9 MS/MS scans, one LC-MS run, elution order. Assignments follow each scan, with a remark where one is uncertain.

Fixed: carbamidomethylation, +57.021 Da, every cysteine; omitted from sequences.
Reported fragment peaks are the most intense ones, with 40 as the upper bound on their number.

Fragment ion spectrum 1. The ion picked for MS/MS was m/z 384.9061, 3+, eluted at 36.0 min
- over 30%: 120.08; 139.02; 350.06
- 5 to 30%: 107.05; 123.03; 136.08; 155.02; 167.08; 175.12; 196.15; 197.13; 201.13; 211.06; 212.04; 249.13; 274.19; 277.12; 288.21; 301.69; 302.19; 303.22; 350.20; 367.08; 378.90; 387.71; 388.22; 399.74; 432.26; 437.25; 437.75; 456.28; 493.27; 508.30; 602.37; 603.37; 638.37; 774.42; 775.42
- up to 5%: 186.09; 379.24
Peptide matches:
#1 QILVGRPDVR 90%
Peak assignments: [(175.12, "y1+"), (274.19, "y2+"), (350.20, "y6++"), (399.74, "y7++"), (456.28, "y8++"), (378.90, "precursor-H2O+++")]

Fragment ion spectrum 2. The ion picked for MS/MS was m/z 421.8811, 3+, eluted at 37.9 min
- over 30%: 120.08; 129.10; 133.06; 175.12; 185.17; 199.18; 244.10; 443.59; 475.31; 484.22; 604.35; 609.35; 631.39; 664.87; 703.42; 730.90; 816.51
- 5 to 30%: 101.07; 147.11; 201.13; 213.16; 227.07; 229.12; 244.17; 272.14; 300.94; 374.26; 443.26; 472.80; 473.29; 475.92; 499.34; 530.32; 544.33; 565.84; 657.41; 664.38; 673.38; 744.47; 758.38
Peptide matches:
#1 RDPDFNQFPK 90%
Peak assignments: [(147.11, "y1+"), (244.17, "y2+"), (272.14, "b2+"), (484.22, "b4+"), (120.08, "immonium F")]

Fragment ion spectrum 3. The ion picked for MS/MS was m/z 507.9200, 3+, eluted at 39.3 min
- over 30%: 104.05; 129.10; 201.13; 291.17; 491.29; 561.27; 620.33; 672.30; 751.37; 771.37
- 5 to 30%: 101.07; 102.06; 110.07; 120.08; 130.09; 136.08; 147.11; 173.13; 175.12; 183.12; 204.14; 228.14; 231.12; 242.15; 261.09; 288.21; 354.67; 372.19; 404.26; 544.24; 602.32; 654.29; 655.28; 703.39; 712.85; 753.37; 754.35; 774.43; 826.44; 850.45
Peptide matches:
#1 KNEGDQVMESLSGK 99%
Peak assignments: [(147.11, "y1+"), (204.14, "y2+"), (291.17, "y3+"), (404.26, "y4+"), (491.29, "y5+"), (620.33, "y6+"), (751.37, "y7+"), (850.45, "y8+"), (372.19, "b3+"), (544.24, "b5+"), (672.30, "b6+"), (771.37, "b7+"), (129.10, "y1-H2O+"), (130.09, "y1-NH3+"), (602.32, "y6-H2O+"), (654.29, "b6-H2O+"), (655.28, "b6-NH3+"), (754.35, "b7-NH3+"), (173.13, "internal-SL-CO"), (183.12, "internal-SL-H2O"), (201.13, "internal-SL"), (228.14, "internal-QV"), (231.12, "internal-VM"), (261.09, "internal-ME"), (101.07, "immonium Q"), (102.06, "immonium E"), (104.05, "immonium M")]

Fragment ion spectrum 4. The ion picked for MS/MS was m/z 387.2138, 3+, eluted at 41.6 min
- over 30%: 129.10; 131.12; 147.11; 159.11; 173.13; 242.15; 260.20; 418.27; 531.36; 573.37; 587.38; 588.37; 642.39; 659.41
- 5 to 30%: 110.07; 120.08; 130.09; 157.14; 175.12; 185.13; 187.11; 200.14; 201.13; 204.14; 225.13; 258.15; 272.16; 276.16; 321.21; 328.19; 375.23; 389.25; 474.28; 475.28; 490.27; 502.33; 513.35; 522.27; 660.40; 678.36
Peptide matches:
#1 VNLDHSFSIK 60%
Peak assignments: [(147.11, "y1+"), (260.20, "y2+"), (130.09, "y1-NH3+"), (522.27, "y9-NH3++"), (110.07, "immonium H"), (120.08, "immonium F")]

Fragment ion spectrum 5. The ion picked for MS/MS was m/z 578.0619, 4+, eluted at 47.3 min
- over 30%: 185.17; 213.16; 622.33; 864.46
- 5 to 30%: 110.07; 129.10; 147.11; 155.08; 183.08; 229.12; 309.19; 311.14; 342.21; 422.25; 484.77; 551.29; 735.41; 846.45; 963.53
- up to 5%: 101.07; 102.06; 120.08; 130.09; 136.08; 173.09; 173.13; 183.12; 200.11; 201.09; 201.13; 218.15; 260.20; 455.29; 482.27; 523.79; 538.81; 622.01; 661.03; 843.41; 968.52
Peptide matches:
#1 EAQVQIEHGLVHPAYDYVLK 90%
Peak assignments: [(147.11, "y1+"), (260.20, "y2+"), (968.52, "y8+"), (484.77, "y8++"), (661.03, "y17+++"), (201.09, "b2+"), (129.10, "y1-H2O+"), (130.09, "y1-NH3+"), (183.08, "b2-H2O+"), (311.14, "b3-H2O+"), (102.06, "a1+"), (173.09, "a2+"), (101.07, "immonium Q"), (110.07, "immonium H"), (136.08, "immonium Y")]

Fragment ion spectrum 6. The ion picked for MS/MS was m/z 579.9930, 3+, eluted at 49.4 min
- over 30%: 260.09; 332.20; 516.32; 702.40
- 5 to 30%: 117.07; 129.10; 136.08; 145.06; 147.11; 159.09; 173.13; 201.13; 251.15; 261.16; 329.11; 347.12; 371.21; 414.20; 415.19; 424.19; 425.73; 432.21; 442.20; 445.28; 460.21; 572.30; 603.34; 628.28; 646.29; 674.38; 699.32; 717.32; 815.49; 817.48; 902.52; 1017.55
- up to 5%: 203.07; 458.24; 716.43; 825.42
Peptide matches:
#1 HILTVDNGATIVDLEK 90%
Peak assignments: [(147.11, "y1+"), (603.34, "y5+"), (716.43, "y6+"), (817.48, "y7+"), (251.15, "b2+"), (425.73, "b8++"), (129.10, "y1-H2O+")]

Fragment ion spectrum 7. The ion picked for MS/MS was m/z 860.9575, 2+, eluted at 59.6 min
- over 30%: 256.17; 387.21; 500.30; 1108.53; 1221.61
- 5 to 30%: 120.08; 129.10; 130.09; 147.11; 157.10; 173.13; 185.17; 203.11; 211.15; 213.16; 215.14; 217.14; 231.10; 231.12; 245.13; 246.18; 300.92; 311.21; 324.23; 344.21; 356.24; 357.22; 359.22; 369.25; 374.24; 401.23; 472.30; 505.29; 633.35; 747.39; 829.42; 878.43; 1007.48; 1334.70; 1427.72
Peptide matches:
#1 GVVMILTEMNQMQVK 99%
Peak assignments: [(147.11, "y1+"), (246.18, "y2+"), (374.24, "y3+"), (505.29, "y4+"), (747.39, "y6+"), (878.43, "y7+"), (1007.48, "y8+"), (1108.53, "y9+"), (1221.61, "y10+"), (1334.70, "y11+"), (157.10, "b2+"), (256.17, "b3+"), (387.21, "b4+"), (500.30, "b5+"), (130.09, "y1-NH3+"), (356.24, "y3-H2O+"), (357.22, "y3-NH3+"), (129.10, "a2+"), (359.22, "a4+"), (472.30, "a5+"), (203.11, "internal-TE-CO"), (215.14, "internal-LT"), (217.14, "internal-MI-CO"), (231.10, "internal-TE"), (245.13, "internal-MI"), (344.21, "internal-VMI")]

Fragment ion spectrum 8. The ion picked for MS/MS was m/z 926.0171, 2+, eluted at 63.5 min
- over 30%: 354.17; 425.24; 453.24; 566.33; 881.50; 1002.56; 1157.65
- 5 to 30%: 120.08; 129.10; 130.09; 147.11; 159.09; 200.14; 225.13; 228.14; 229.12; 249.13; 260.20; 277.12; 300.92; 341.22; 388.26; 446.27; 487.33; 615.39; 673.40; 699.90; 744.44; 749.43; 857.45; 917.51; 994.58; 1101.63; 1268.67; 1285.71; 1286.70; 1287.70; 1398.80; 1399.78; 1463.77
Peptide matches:
#1 [Gln->pyro-Glu]-QIEVLQYIHEQVQLK 99%
Peak assignments: [(147.11, "y1+"), (260.20, "y2+"), (388.26, "y3+"), (487.33, "y4+"), (615.39, "y5+"), (744.44, "y6+"), (881.50, "y7+"), (994.58, "y8+"), (1157.65, "y9+"), (1285.71, "y10+"), (1398.80, "y11+"), (699.90, "y11++"), (749.43, "y12++"), (225.13, "b2+"), (354.17, "b3+"), (453.24, "b4+"), (566.33, "b5+"), (857.45, "b7+"), (1463.77, "b12+"), (129.10, "y1-H2O+"), (130.09, "y1-NH3+"), (1268.67, "y10-NH3+"), (425.24, "a4+"), (917.51, "precursor-NH3++"), (200.14, "internal-QV-CO"), (228.14, "internal-QV"), (229.12, "internal-EV"), (341.22, "internal-VLQ")]
Another precursor seems to contribute: FEGTEDAVDTIVQAVEK [z=2] - b2+ 277.12, y4+ 446.27, y6+ 673.40, y9+ 1002.56, y10+ 1101.63, y12+ 1287.70

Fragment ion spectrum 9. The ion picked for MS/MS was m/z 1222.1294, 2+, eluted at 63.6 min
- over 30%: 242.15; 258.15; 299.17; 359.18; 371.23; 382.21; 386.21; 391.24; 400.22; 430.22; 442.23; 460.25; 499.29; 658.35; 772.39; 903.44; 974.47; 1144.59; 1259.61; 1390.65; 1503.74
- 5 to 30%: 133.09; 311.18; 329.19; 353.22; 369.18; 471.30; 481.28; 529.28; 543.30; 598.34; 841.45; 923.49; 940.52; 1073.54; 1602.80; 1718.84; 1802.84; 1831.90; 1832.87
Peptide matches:
#1 IQSAVLNDVIMDAVAMNPTPTDK 99%
Peak assignments: [(460.25, "y4+"), (658.35, "y6+"), (772.39, "y7+"), (903.44, "y8+"), (974.47, "y9+"), (1073.54, "y10+"), (1144.59, "y11+"), (1259.61, "y12+"), (1390.65, "y13+"), (1503.74, "y14+"), (1602.80, "y15+"), (1831.90, "y17+"), (242.15, "b2+"), (329.19, "b3+"), (400.22, "b4+"), (499.29, "b5+"), (841.45, "b8+"), (940.52, "b9+"), (442.23, "y4-H2O+"), (311.18, "b3-H2O+"), (382.21, "b4-H2O+"), (481.28, "b5-H2O+"), (923.49, "b9-NH3+"), (471.30, "a5+"), (258.15, "internal-SAV"), (371.23, "internal-SAVL"), (386.21, "internal-QSAV")]
Another precursor seems to contribute: MINAIVFDVDDTLYDQQAPFK [z=2] - b3+ 359.18, y3+ 391.24, b4+ 430.22, b5+ 543.30

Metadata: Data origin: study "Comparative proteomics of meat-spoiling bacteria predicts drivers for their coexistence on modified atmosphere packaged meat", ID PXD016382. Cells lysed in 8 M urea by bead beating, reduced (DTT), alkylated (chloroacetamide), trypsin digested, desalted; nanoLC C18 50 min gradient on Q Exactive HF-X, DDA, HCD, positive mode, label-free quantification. The sample: material: bacterial cells; medium: meat simulation medium; time: exponential growth phase. The digestion used trypsin. The instrument was Q Exactive HF-X, and the fragmentation method was HCD.